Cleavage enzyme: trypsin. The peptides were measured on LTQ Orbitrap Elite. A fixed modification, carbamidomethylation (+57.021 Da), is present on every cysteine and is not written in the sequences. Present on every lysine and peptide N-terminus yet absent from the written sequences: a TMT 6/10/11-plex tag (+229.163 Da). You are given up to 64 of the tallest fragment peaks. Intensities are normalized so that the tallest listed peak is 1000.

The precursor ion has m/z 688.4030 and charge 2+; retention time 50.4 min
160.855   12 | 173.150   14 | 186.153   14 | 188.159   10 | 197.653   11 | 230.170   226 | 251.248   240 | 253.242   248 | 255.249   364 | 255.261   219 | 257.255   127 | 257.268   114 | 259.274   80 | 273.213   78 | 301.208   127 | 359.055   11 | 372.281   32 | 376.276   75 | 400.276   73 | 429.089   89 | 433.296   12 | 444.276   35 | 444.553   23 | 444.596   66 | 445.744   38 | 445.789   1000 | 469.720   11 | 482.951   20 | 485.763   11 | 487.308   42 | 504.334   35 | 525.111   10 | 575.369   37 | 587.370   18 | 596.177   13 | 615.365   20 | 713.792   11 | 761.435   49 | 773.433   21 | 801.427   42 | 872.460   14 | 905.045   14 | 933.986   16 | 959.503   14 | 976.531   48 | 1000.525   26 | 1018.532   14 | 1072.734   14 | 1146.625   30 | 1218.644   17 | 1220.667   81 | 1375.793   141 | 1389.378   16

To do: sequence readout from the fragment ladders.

For precursor m/z 688.4030 and charge 2+: neutral mass 1374.791 Da.

y ions read from the C-terminal end; the starting point is water plus a proton (19.018):
y1 376.276: +357.258 = K(+229.16)
y2 504.334: +128.058 = Q
y3 575.369: +71.035 = A
y 761.435: +186.066 = tentatively W, or A + D, or E + G, order unknown
y 976.531: +215.096 = tentatively N + T, or Q + S, order unknown
Delta mass, final y ion to intact peptide (MH+): 399.27 = tentatively A + V, or G + L/I, after taking off the terminal +229.16, order unknown

From a start of one proton (1.007), the b ions read from the N-terminal end:
b1 301.208: +300.201 = A with the terminal +229.16
b2 400.276: +99.068 = V
b3 487.308: +87.032 = S
b4 615.365: +128.057 = Q
b 801.427: +186.062 = tentatively W, or A + D, or E + G, order unknown
b 872.460: +71.033 = A
b 1000.525: +128.065 = Q
Last b -> MH+ - H2O (whole peptide): 357.26 = K(+229.16)

Partial sequence: AVSQ[gap 186.062]AQK.

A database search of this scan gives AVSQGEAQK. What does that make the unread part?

GE weighs 186.064, for the gap of 186.062.
Peptide mass: 1374.787 Da (calculated).

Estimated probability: 99%
Annotation:
* 230.170 = intact tag
* 273.213 = a1
* 301.208 = b1
* 372.281 = a2
* 376.276 = y1
* 400.276 = b2
* 487.308 = b3
* 504.334 = y2
* 575.369 = y3
* 587.370 = a4
* 615.365 = b4
* 761.435 = y5
* 773.433 = a6
* 801.427 = b6
* 872.460 = b7
* 959.503 = y7-17
* 976.531 = y7
* 1000.525 = b8
* 1375.793 = precursor